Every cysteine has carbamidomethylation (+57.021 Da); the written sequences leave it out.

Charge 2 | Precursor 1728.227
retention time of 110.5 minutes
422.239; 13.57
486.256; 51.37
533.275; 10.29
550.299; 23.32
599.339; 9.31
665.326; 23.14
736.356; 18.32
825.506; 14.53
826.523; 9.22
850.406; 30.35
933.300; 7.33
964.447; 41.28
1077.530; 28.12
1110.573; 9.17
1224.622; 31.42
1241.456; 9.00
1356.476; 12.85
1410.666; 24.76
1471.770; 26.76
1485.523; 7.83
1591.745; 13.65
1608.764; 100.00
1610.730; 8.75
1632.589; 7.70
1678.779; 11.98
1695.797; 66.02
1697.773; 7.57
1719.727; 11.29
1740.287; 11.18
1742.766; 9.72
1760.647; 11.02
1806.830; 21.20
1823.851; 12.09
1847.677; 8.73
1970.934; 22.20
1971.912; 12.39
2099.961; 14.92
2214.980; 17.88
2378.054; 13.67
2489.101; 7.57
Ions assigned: 422.24 y3; 533.28 y4-NH3; 550.30 y4; 665.33 y5; 736.36 y6; 850.41 y7; 933.30 b9-NH3; 964.45 y8; 1077.53 y9; 1241.46 b11; 1356.48 b12; 1410.67 y12; 1485.52 b13; 1591.75 y14-NH3; 1608.76 y14; 1632.59 b14; 1678.78 y15-NH3; 1695.80 y15; 1719.73 precursor-NH3^2; 1760.65 b15; 1806.83 y16-NH3; 1823.85 y16; 1847.68 b16; 1970.93 y17; 2099.96 y18; 2214.98 y19; 2378.05 y20; 2489.10 y21-NH3
Assignment: GLCGDM[Oxidation]NGEQYDEFQSPTGEFLNNADQFQK
Match confidence: firm
Other contenders: none close
Calculated mass: 3454.4354 Da
Matched intensity: 75%
Cleavages seen: 15 of 29
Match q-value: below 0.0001
Source protein: Vitellogenin (NEMVEDRAFT_v1g205229, A7S177)
Position in protein: 1453-1482
Order not shown by the fragments: G1-Q10, P17-T18, G19-F21, F28-K30

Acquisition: The sample material stems from Nematostella vectensis. The proteins underwent trypsin digestion. Spectra from Q Exactive, fragmentation method HCD.